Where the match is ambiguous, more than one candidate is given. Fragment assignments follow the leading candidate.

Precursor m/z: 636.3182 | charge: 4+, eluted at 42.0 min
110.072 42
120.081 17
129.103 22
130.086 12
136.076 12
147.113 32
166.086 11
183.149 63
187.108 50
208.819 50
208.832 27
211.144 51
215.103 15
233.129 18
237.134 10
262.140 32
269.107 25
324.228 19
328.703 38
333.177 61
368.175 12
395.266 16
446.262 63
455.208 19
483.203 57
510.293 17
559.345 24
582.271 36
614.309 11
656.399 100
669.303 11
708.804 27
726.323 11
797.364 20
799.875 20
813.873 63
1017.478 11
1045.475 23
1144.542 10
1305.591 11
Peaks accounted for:
147.113 y1 +K
262.140 y2 +D
333.177 y3 +A
446.262 y4 +I
559.345 y5 +I
656.399 y6 +P
328.703 y6++
215.103 b2 +DV
483.203 b4 +MH
582.271 b5 +V
669.303 b6 +S
726.323 b7 +G
797.364 b8 +A
708.804 b13++
813.873 b15++ +PL
129.103 y1-H2O
130.086 y1-NH3
187.108 a2
455.208 a4
183.149 int(PL-CO)
211.144 int(PL)
237.134 int(HV)
269.107 int(MH)
324.228 int(PII)
368.175 int(VMH)
395.266 int(PIIA)
510.293 int(PIIAD)
110.072 imm H
136.076 imm Y
First choice: DVMHVSGATDC[Carbamidomethyl]SRPLPYPIIADK
Reliability: very strong
PTMs: carbamidomethylation on C11 | Chemical formula: C110H176N30O35S2 | Calculated mass: 2541.2356 Da | Bonds covered: 14 of 22 | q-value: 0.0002 | Neutral mass: 2541.244 Da

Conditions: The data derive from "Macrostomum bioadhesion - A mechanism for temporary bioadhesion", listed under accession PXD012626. Sample: Macrostomum lignano. Sample conditions: strain: DV1; material: tail tissue; extract: deglycosylated. The digest was prepared with trypsin. Data were collected with HCD fragmentation on Q Exactive.